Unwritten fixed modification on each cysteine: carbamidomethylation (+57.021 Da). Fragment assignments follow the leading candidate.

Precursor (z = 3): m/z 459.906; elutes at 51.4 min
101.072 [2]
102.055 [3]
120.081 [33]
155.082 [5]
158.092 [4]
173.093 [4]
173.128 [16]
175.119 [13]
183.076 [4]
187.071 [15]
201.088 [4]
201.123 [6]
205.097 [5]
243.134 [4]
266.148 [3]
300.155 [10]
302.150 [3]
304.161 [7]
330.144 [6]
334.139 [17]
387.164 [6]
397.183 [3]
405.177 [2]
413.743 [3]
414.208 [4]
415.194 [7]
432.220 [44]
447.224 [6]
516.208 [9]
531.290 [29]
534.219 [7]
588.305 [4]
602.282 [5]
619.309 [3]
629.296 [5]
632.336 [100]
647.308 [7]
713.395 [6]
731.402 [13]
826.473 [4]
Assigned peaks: 632.336 y5, 432.220 y3, 120.081 imm F, 531.290 y4, 334.139 internal FGE, 173.128 internal VT-CO, 187.071 internal GE, 731.402 y6, 175.119 y1, 300.155 internal GEL, 516.208 b5-H2O, 415.194 y3-NH3, 647.308 b6, 534.219 b5, 304.161 y2, 201.123 internal VT, 713.395 y6-H2O, 387.164 b4-H2O, 330.144 b3-H2O, 447.224 internal FGEL, 205.097 internal FG, 629.296 b6-H2O, 173.093 a2, 243.134 internal EL, 201.088 b2, 414.208 y3-H2O, 826.473 y7-H2O, 183.076 b2-H2O, 158.092 y1-NH3, 413.743 y7-H2O(2+), 266.148 y4(2+), 619.309 a6, 102.055 a1, 101.072 imm Q, 405.177 b4
Possible identities:
1. EAFGELVTVQER (confidence 0.99)
Elemental formula: C60H96N16O21 | Calculated monoisotopic mass: 1376.6936 Da | Intensity explained: 95% | Taxon: Sordaria macrospora | Observed mass: 1376.696 Da

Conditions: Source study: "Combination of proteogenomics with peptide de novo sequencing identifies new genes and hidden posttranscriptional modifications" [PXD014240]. Species sampled: Sordaria macrospora. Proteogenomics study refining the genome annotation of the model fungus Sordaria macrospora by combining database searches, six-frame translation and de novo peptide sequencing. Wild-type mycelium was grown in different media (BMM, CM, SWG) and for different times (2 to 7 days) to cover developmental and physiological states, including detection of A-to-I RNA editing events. Experimental condition: strain: R19027 (wild type); genotype: wild type; genome: PRJNA391581; material: mycelium; time: 7 days; medium: BMM liquid medium; method: trypsin digestion, pH 8. Digestion was done with trypsin.